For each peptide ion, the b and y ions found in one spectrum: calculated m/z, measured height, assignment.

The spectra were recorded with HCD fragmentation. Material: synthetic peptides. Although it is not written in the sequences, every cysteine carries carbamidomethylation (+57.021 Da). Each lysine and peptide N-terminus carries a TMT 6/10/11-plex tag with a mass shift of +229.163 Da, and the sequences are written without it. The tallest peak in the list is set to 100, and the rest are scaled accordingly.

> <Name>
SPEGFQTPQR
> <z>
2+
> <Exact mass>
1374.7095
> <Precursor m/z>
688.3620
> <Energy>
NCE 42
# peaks
175.12 → 100 [y1],
303.18 → 3 [y2],
317.20 → 96 [b1],
400.23 → 51 [y3],
414.26 → 2 [b2],
501.28 → 16 [y4],
543.30 → 27 [b3],
600.32 → 59 [b4],
629.34 → 9 [y5],
747.39 → 39 [b5],
776.40 → 7 [y6],
833.43 → 45 [y7],
875.45 → 32 [b6],
962.47 → 11 [y8],
976.49 → 11 [b7],
1059.52 → 46 [y9]

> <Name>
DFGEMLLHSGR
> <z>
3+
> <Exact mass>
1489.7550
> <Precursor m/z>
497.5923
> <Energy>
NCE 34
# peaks
175.12 → 9 [y1],
228.62 → 52 [y4^2+],
232.14 → 5 [y2],
285.16 → 20 [y5^2+],
319.17 → 47 [y3],
341.70 → 8 [y6^2+],
345.20 → 6 [b1],
407.22 → 5 [y7^2+],
456.23 → 100 [y4],
492.27 → 8 [b2],
549.29 → 20 [b3],
569.32 → 70 [y5],
573.79 → 1 [y10^2+],
586.80 → 2 [b8^2+],
678.33 → 93 [b4],
682.40 → 22 [y6],
809.37 → 81 [b5],
813.44 → 5 [y7],
922.45 → 33 [b6],
1035.54 → 9 [b7]

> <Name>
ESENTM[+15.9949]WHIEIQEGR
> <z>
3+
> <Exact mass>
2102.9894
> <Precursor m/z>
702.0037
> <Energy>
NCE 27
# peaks
175.12 → 10 [y1],
232.14 → 54 [y2],
359.21 → 5 [b1],
361.18 → 7 [y3],
446.24 → 2 [b2],
489.24 → 16 [y4],
491.26 → 55 [y8^2+],
575.29 → 10 [b3],
584.30 → 26 [y9^2+],
602.33 → 30 [y5],
630.78 → 90 [b8^2+],
657.82 → 6 [y10^2+],
687.32 → 47 [b9^2+],
689.33 → 14 [b4],
708.34 → 4 [y11^2+],
731.37 → 100 [y6],
751.84 → 37 [b10^2+],
765.36 → 3 [y12^2+],
790.38 → 17 [b5],
808.38 → 13 [b11^2+],
844.45 → 72 [y7],
872.41 → 9 [b12^2+],
873.40 → 19 [y14^2+],
936.94 → 17 [b13^2+],
937.41 → 41 [b6],
965.45 → 4 [b14^2+],
981.51 → 26 [y8],
1123.49 → 15 [b7],
1167.59 → 8 [y9],
1314.63 → 2 [y10]

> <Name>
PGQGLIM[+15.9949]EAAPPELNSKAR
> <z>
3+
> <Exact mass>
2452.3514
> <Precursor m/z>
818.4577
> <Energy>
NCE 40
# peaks
175.12 → 13 [y1],
246.16 → 3 [y2],
384.24 → 9 [b2],
402.75 → 1 [y5^2+],
459.29 → 14 [y6^2+],
512.30 → 17 [b3],
523.81 → 3 [y7^2+],
569.32 → 47 [b4],
572.34 → 38 [y8^2+],
603.41 → 2 [y3],
620.86 → 90 [y9^2+],
656.38 → 9 [y10^2+],
682.41 → 100 [b5],
690.45 → 5 [y4],
691.90 → 4 [y11^2+],
756.42 → 2 [y12^2+],
795.49 → 72 [b6],
804.49 → 9 [y5],
917.57 → 15 [y6],
942.53 → 6 [b7],
1046.62 → 8 [y7],
1071.57 → 8 [b8],
1142.61 → 8 [b9],
1143.67 → 59 [y8],
1213.64 → 5 [b10],
1240.72 → 89 [y9],
1311.76 → 15 [y10],
1382.80 → 9 [y11],
1511.84 → 4 [y12]

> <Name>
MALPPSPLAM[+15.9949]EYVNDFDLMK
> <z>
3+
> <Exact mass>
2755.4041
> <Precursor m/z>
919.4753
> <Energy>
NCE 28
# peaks
376.28 → 83 [y1],
432.25 → 11 [b2],
507.32 → 42 [y2],
545.33 → 100 [b3],
620.40 → 26 [y3],
735.43 → 31 [y4],
826.47 → 45 [b6],
882.50 → 33 [y5],
997.52 → 24 [y6],
1107.64 → 17 [b9],
1111.57 → 66 [y7],
1210.63 → 27 [y8],
1373.70 → 22 [y9],
1383.72 → 9 [b11]

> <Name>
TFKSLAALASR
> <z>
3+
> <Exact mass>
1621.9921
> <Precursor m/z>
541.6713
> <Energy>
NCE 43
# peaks
175.12 → 65 [y1],
262.15 → 8 [y2],
331.22 → 20 [b1],
333.19 → 8 [y3],
418.28 → 10 [b3^2+],
446.27 → 9 [y4],
461.79 → 28 [b4^2+],
478.29 → 7 [b2],
517.31 → 12 [y5],
518.33 → 43 [b5^2+],
553.85 → 84 [b6^2+],
573.36 → 8 [y9^2+],
588.35 → 23 [y6],
589.37 → 100 [b7^2+],
645.91 → 28 [b8^2+],
646.90 → 19 [y10^2+],
681.43 → 8 [b9^2+],
701.43 → 10 [y7],
724.95 → 13 [b10^2+],
788.46 → 18 [y8]

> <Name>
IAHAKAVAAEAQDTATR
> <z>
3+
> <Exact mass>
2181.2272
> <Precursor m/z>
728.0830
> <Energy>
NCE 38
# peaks
175.12 → 64 [y1],
276.17 → 12 [y2],
343.25 → 72 [b1],
347.20 → 9 [y3],
414.29 → 62 [b2],
448.25 → 100 [y4],
490.33 → 35 [b5^2+],
525.84 → 35 [b6^2+],
551.35 → 37 [b3],
563.28 → 9 [y5],
575.38 → 29 [b7^2+],
610.90 → 18 [b8^2+],
622.39 → 24 [b4],
646.42 → 16 [b9^2+],
691.34 → 3 [y6],
710.94 → 22 [b10^2+],
746.46 → 7 [b11^2+],
762.37 → 23 [y7],
816.45 → 5 [y14^2+],
884.98 → 3 [y15^2+],
891.42 → 7 [y8],
920.50 → 4 [y16^2+],
962.45 → 15 [y9],
1033.49 → 27 [y10],
1050.68 → 3 [b6],
1132.56 → 16 [y11],
1203.60 → 21 [y12],
1560.85 → 6 [y13]

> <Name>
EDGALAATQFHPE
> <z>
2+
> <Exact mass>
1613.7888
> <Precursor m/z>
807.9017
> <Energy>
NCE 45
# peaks
148.06 → 4 [y1],
245.11 → 45 [y2],
359.21 → 16 [b1],
382.17 → 4 [y3],
474.24 → 66 [b2],
531.26 → 25 [b3],
571.29 → 4 [y11^2+],
602.30 → 96 [b4],
715.38 → 100 [b5],
786.42 → 76 [b6],
857.46 → 37 [b7],
958.50 → 12 [b8],
1086.56 → 6 [b9]

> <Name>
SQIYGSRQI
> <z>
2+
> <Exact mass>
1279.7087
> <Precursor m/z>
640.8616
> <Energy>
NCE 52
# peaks
132.10 → 4 [y1],
260.16 → 2 [y2],
317.20 → 46 [b1],
416.26 → 3 [y3],
445.26 → 100 [b2],
503.29 → 1 [y4],
558.34 → 34 [b3],
560.32 → 3 [y5],
721.41 → 7 [b4],
723.38 → 6 [y6],
778.43 → 6 [b5],
836.46 → 2 [y7],
964.52 → 1 [y8]

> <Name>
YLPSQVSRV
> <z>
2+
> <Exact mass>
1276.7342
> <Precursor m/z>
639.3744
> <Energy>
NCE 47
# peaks
118.09 → 1 [y1],
274.19 → 7 [y2],
361.22 → 10 [y3],
393.23 → 100 [b1],
443.26 → 2 [y8^2+],
460.29 → 3 [y4],
506.32 → 67 [b2],
580.83 → 2 [b8^2+],
588.35 → 2 [y5],
603.37 → 1 [b3],
675.38 → 3 [y6],
690.40 → 12 [b4],
772.43 → 12 [y7],
818.46 → 9 [b5],
885.52 → 4 [y8]

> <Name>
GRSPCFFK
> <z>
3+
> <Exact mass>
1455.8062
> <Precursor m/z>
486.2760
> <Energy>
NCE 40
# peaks
222.15 → 58 [b2^2+],
262.18 → 1 [y2^2+],
265.67 → 8 [b3^2+],
287.19 → 8 [b1],
314.19 → 14 [b4^2+],
335.71 → 3 [y3^2+],
376.28 → 100 [y1],
394.21 → 15 [b5^2+],
443.29 → 8 [b2],
464.25 → 4 [y5^2+],
467.74 → 11 [b6^2+],
523.34 → 100 [y2],
530.32 → 3 [b3],
541.28 → 8 [b7^2+],
627.38 → 7 [b4],
670.41 → 52 [y3],
787.41 → 3 [b5],
830.44 → 18 [y4],
927.50 → 20 [y5],
934.48 → 4 [b6],
1014.53 → 6 [y6],
1081.55 → 4 [b7]